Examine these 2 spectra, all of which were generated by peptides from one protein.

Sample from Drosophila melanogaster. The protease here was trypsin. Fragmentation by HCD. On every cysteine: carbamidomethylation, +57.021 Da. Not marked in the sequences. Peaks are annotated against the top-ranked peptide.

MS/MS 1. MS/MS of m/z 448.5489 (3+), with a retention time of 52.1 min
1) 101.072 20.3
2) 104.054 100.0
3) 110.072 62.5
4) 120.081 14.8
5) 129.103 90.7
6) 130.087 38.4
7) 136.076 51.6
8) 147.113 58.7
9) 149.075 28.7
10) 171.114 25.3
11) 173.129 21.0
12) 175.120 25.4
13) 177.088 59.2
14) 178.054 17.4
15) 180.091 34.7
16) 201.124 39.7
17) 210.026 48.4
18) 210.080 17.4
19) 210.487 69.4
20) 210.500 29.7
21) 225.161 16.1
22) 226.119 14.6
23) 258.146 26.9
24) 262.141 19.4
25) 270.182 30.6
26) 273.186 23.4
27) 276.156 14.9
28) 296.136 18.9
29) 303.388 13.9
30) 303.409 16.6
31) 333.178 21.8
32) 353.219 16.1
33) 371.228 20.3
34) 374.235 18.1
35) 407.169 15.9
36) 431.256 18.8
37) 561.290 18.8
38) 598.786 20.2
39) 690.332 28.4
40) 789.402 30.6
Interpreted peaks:
147.11  y1
262.14  y2
333.18  y3
561.29  y5
690.33  y6
789.40  y7
129.10  y1-H2O
130.09  y1-NH3
296.14  int(TGH)
101.07  Imm-Q
104.05  Imm-M
110.07  Imm-H
Hits: {"MQTGHVEVEADK": "very high"}

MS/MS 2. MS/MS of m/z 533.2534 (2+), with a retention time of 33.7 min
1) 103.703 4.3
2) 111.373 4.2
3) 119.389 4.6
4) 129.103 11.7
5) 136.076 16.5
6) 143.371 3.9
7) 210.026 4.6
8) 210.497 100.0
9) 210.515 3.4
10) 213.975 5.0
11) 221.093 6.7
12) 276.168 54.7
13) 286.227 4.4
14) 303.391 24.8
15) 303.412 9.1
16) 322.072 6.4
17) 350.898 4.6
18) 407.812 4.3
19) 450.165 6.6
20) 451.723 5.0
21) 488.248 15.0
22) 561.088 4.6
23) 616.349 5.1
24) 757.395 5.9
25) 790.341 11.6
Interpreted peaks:
276.17  y2
488.25  y4
616.35  y5
451.72  y8²⁺
221.09  b2
450.17  b4
790.34  b7
136.08  Imm-Y
Hits: {"YGNDKPDTR": "very high"}

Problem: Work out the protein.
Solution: Aspartyl-tRNA synthetase, mitochondrial, isoform D (AspRS-m, M9PDL2).

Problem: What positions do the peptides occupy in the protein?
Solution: MQTGHVEVEADK (545-556), YGNDKPDTR (740-748).

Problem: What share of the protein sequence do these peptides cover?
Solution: The covered part amounts to 21 of 1139 residues (2%).